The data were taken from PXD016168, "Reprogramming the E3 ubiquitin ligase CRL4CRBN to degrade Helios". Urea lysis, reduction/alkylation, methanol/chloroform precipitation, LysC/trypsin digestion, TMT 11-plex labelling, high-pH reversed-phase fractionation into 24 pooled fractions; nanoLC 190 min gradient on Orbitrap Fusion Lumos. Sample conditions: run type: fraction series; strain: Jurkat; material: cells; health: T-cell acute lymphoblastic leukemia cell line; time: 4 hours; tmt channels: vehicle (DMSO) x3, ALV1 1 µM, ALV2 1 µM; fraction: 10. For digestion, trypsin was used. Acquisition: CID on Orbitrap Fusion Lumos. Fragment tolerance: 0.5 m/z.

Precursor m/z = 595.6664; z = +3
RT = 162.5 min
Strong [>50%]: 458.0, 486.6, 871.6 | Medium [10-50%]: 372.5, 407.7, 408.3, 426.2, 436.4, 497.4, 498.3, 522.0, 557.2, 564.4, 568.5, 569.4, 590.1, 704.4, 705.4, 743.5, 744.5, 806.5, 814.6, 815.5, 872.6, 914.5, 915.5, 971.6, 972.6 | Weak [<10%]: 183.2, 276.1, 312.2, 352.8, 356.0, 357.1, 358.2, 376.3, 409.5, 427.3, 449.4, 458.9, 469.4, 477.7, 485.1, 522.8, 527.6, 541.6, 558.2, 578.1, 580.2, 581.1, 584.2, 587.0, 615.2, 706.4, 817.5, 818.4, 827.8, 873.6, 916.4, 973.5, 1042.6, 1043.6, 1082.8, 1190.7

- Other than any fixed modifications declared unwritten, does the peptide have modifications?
  Yes. The peptide carries the following: a TMT 6/10/11-plex tag on the N-terminus.

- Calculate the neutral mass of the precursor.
  It is 1783.977 Da, since (m/z − 1.00728) × 3 gives that value.

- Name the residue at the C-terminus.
  That is arginine (R).

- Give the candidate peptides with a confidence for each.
  1. (+229.16)-GPLVFAGPIFMNHR (99%)

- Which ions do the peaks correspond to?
  y(2) (312.2) | y(5)++ (352.8) | b(5)++ (372.5) | y(3) (426.2) | b(7)++ (436.4) | y(7)++ (458.0) | a(3) (469.4) | y(8)++ (486.6) | b(3) (497.4) | b(3) isotope (498.3) | y(9)++ (522.0) | b(9)++ (541.6) | y(4) (557.2) | a(4) (568.5) | y(5) (704.4) | b(5) (743.5) | b(6) (814.6) | y(6) (817.5) | b(7) (871.6) | y(7) (914.5) | y(8) (971.6) | y(9) (1042.6)

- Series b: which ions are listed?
  b3, b5, b6, b7 and b9.

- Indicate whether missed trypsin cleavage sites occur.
  No missed sites.

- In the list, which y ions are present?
  y2, y3, y4, y5, y6, y7, y8 and y9.

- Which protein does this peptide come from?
  E3 ubiquitin-protein ligase MYCBP2 (MYCBP2, O75592), residues 877 to 890.